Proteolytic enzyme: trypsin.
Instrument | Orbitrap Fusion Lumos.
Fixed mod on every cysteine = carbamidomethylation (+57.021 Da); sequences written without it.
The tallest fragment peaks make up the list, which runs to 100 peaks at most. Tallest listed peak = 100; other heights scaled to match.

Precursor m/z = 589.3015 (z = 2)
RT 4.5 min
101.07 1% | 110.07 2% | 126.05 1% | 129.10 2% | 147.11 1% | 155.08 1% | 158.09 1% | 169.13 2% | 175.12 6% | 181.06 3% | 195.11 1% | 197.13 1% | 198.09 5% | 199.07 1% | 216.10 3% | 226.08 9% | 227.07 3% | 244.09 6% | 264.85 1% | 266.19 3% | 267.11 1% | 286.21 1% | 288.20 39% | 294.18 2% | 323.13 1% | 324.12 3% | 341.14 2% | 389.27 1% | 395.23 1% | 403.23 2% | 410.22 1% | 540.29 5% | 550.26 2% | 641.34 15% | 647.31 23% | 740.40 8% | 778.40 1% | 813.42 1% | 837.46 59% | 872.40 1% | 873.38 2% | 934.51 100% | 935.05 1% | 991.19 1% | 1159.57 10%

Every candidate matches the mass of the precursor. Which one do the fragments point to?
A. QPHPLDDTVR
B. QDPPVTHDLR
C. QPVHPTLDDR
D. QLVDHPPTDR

Chosen: B (QDPPVTHDLR).

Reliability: firm
What each peak is: 101.07 a1; 110.07 imm. H; 158.09 y1-NH3; 169.13 PV-CO internal; 175.12 y1; 195.11 PP internal; 197.13 PV internal; 216.10 a2; 226.08 b2-H2O; 227.07 b2-NH3; 244.09 b2; 288.20 y2; 294.18 PPV internal; 323.13 b3-H2O; 324.12 b3-NH3; 341.14 b3; 395.23 PPVT internal; 403.23 y3; 410.22 y7-H2O++; 540.29 y4; 550.26 PVTHD internal; 641.34 y5; 647.31 PPVTHD internal; 740.40 y6; 837.46 y7; 873.38 b8-NH3; 934.51 y8